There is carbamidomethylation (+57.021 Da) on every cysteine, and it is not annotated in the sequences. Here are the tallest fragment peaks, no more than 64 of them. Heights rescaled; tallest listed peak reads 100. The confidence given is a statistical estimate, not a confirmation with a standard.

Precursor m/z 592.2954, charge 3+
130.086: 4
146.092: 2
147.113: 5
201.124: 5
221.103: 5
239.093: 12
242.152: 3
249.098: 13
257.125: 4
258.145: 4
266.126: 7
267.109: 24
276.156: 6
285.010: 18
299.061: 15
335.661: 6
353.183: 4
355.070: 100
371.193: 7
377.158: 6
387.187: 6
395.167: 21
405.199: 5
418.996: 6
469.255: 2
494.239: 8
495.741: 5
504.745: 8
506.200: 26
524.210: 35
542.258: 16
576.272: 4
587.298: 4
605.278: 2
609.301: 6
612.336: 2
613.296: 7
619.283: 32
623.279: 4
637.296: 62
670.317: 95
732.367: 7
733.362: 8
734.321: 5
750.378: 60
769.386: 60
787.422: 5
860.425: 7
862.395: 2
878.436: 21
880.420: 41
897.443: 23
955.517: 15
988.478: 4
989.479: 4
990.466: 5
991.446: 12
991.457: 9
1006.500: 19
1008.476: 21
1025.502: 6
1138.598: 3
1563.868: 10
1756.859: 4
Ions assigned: 147.113 = y1 +K | 276.156 = y2 +E | 405.199 = y3 +E | 542.258 = y4 +H | 613.296 = y5 +A | 670.317 = y6 +G | 335.661 = y6(2+) | 769.386 = y7 +V | 897.443 = y8 +Q | 1025.502 = y9 +Q | 1138.598 = y10 +L | 267.109 = b2 +EH | 395.167 = b3 +Q | 524.210 = b4 +E | 637.296 = b5 +L | 750.378 = b6 +L | 878.436 = b7 +Q | 1006.500 = b8 +Q | 130.086 = y1-NH3 | 258.145 = y2-H2O | 387.187 = y3-H2O | 880.420 = y8-NH3 | 1008.476 = y9-NH3 | 504.745 = y9-NH3(2+) | 249.098 = b2-H2O | 377.158 = b3-H2O | 506.200 = b4-H2O | 619.283 = b5-H2O | 732.367 = b6-H2O | 860.425 = b7-H2O | 988.478 = b8-H2O | 989.479 = b8-NH3 | 609.301 = a5 | 242.152 = internal LQ | 257.125 = internal QQ | 266.126 = internal HQ | 353.183 = internal QEL-H2O | 371.193 = internal QEL
Top candidate: EHQELLQQVGAHEEK, probability 0.99
PTMs: none; Formula: C75H119N23O27; Calculated mass: 1773.8646 Da; Error: -0.1 ppm; Explained intensity: 72%; Bond coverage: 13 of 14; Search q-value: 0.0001; Protein match: Ribosome biogenesis protein NOP53 (LOC113499231, A0A7E5W4J8); Location: 232-246; Protein's organism: Trichoplusia ni; Measured neutral mass: 1773.864 Da

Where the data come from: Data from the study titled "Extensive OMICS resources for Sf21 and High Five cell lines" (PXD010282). Organisms in this study: Spodoptera frugiperda and Trichoplusia ni. Recorded for this sample: strain: High Five; material: cells; extract: tryptic peptides, high pH reversed-phase prefractionated; method: MaxQuant Andromeda peak list, HCD FTMS. Proteins were digested with trypsin. The software merged each recognised isotope cluster into one peak at charge 1.